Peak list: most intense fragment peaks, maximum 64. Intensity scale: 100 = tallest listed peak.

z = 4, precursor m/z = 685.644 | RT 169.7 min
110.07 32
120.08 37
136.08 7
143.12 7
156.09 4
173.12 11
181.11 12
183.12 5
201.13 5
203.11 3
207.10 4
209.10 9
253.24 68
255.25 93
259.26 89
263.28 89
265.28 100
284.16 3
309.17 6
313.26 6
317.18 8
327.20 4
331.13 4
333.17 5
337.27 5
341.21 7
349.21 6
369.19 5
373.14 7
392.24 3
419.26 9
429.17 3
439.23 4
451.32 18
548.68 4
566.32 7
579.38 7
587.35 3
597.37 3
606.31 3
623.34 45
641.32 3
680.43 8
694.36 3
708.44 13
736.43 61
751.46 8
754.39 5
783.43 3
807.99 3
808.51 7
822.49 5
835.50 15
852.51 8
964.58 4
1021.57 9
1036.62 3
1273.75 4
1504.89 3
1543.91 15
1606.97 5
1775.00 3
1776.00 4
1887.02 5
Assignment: [TMTpro]-NFGIVEGLMTTVHAITATQK[TMTpro] - very strong
Modified residues: a TMTpro tag on the N-terminus and a TMTpro tag on K20; Formula: C110[13C]14H205N27[15N]4O35S; Calculated mass: 2738.5286 Da; Explained intensity: 31%; Backbone bonds with an ion: 14 of 19; Neutral mass: 2738.547 Da; Peptide ends: one end was not made by the enzyme
Assigned peaks: b4 at 736.43, b3 at 623.34, Imm-F at 120.08, Imm-H at 110.07, y1 at 451.32, b5 at 835.50, a4 at 708.44, b7 at 1021.57, b1 at 419.26, y5 at 852.51, y3 at 680.43, y4 at 751.46, b2 at 566.32, y2 at 579.38, y15-H2O at 1887.02, y14 at 1776.00, internal TTVH at 439.23, y7 at 1036.62, y8++ at 587.35

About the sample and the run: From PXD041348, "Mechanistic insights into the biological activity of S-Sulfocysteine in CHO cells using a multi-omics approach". Sample source (organism): Cricetulus griseus. Sample conditions: run type: fraction series; strain: CHO-K1 GS; material: cells; extract: tryptic peptides, high pH reversed-phase fraction; fraction: fraction 4. The peptides come from proteins digested with trypsin. Recorded on timsTOF Pro.